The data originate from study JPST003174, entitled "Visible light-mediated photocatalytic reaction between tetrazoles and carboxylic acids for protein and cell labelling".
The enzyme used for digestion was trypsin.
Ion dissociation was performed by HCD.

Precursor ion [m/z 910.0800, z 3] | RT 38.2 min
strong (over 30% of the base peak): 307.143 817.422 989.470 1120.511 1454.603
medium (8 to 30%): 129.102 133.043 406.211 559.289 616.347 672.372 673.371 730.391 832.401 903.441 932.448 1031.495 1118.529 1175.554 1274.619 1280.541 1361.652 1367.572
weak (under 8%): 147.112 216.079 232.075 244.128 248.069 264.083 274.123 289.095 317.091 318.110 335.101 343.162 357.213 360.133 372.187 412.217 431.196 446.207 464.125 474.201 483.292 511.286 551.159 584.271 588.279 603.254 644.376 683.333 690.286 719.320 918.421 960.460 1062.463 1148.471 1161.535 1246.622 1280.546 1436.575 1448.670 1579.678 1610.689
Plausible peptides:
  IKDAMIC(+57.02)AGASGVSSC(+57.02)MGDSGGPLVC(+57.02)K	very high
PTMs: carbamidomethylation on C7, carbamidomethylation on C16 and carbamidomethylation on C26
Molecular formula: C109H186N32O39S5
Intensity explained: 89%
Cleavages seen: 22 of 26
Residues the ladder does not order: I1-D3, A4-M5, P23-L24
Peak annotations:
m/z 147.112: y1
m/z 307.143: y2
m/z 406.211: y3
m/z 616.347: y5
m/z 673.371: y6
m/z 730.391: y7
m/z 817.422: y8
m/z 932.448: y9
m/z 989.470: y10
m/z 1120.511: y11
m/z 1280.541: y12
m/z 1367.572: y13
m/z 1454.603: y14
m/z 1610.689: y16
m/z 357.213: b3
m/z 559.289: b5
m/z 672.372: b6
m/z 832.401: b7
m/z 903.441: b8
m/z 960.460: b9
m/z 1031.495: b10
m/z 1118.529: b11
m/z 1175.554: b12
m/z 588.279: b12²⁺
m/z 1274.619: b13
m/z 1361.652: b14
m/z 129.102: y1-H2O
m/z 644.376: a6
m/z 1246.622: a13
m/z 232.075: int C(+57.02)A
m/z 244.128: int KD
m/z 248.069: int SC(+57.02)
m/z 274.123: int IC(+57.02)
m/z 289.095: int C(+57.02)AG
m/z 317.091: int SSC(+57.02)-H2O
m/z 318.110: int DAM
m/z 335.101: int SSC(+57.02)
m/z 360.133: int C(+57.02)AGA
m/z 431.196: int DAMI
m/z 446.207: int KDAM
m/z 464.125: int C(+57.02)MGD
m/z 133.043: immonium C(cam)